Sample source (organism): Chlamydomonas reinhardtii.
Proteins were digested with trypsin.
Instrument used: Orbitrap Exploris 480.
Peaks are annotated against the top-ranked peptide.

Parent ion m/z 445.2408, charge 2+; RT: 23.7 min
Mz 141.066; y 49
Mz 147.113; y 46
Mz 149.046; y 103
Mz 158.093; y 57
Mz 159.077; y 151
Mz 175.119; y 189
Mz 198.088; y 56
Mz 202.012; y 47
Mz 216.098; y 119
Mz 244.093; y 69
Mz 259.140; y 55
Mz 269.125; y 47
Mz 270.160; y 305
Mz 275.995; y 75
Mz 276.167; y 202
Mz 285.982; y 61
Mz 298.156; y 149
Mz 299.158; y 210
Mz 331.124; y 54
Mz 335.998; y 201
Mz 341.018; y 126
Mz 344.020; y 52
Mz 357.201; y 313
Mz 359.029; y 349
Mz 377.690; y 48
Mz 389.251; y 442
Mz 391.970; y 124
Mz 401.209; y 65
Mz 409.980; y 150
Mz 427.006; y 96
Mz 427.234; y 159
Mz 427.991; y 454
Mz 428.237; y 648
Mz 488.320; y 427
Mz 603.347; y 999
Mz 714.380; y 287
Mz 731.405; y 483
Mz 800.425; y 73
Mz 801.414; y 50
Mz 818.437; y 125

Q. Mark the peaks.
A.
175.119,y1
276.167,y2
389.251,y3
488.320,y4
603.347,y5
731.405,y6
818.437,y7
159.077,b2
158.093,y1-17
714.380,y6-17
357.201,y6-18^2+
800.425,y7-18
801.414,y7-17
401.209,y7-17^2+
141.066,b2-18
269.125,b3-18
259.140,a3
198.088,int(SQ-18)
216.098,int(SQ)
244.093,int(QD)
331.124,int(SQD)

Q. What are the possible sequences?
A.
- ASQDVLTR [secure]